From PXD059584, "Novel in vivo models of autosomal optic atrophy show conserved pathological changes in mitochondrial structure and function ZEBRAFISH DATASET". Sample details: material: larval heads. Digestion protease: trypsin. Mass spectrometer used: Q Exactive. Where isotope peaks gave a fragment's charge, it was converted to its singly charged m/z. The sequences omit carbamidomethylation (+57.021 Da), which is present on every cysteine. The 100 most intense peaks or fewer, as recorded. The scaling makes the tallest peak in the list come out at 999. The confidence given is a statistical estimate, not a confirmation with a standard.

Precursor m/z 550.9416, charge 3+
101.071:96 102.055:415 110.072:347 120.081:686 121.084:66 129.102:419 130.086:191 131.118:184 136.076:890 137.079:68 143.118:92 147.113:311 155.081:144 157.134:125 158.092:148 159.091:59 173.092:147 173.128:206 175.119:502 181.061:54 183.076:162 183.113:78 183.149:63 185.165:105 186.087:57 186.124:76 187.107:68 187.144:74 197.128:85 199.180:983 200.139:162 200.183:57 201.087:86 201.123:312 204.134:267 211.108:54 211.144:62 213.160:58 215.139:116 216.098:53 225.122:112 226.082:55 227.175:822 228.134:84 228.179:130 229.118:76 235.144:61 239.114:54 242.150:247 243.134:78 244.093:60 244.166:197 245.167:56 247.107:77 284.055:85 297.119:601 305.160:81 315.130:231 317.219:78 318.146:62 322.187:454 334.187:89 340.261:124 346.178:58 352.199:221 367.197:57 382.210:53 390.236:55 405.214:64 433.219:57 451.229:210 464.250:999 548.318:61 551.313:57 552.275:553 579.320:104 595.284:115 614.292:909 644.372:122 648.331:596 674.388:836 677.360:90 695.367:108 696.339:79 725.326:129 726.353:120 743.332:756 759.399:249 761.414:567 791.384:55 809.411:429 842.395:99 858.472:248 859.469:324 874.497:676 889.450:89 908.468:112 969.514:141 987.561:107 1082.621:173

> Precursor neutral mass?
Using (m/z − 1.00728) × 3, the mass is 1649.803 Da.

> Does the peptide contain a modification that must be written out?
Nope.

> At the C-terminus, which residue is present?
R = arginine.

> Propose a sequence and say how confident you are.
ITHLTENVEYEFR - firm, 99%

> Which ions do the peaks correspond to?
102.055 imm(E), 110.072 imm(H), 120.081 imm(F), 121.084 imm(F) iso1, 136.076 imm(Y), 137.079 imm(Y) iso1, 158.092 y1-NH3, 175.119 y1, 187.144 a2, 197.128 b2-H2O, 215.139 b2, 305.160 y2-NH3, 322.187 y2, 334.187 b3-H2O, 352.199 b3, 405.214 b7²⁺, 433.219 y3-H2O, 451.229 y3, 548.318 b5-H2O, 614.292 y4, 677.360 b6-H2O, 695.367 b6, 725.326 y5-H2O, 743.332 y5, 809.411 b7, 842.395 y6, 908.468 b8

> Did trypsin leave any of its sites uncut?
Zero.

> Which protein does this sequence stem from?
Titin isoform X1 (ttn.1, A0AC58GHJ4), residues 22556 to 22568.

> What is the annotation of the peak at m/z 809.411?
The peak at m/z 809.411 is assigned to b7, which represents the first 7 residues (ITHLTEN), charge 1+.

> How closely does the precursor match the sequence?
The computed m/z is 550.9423; the error is therefore -1.2 ppm.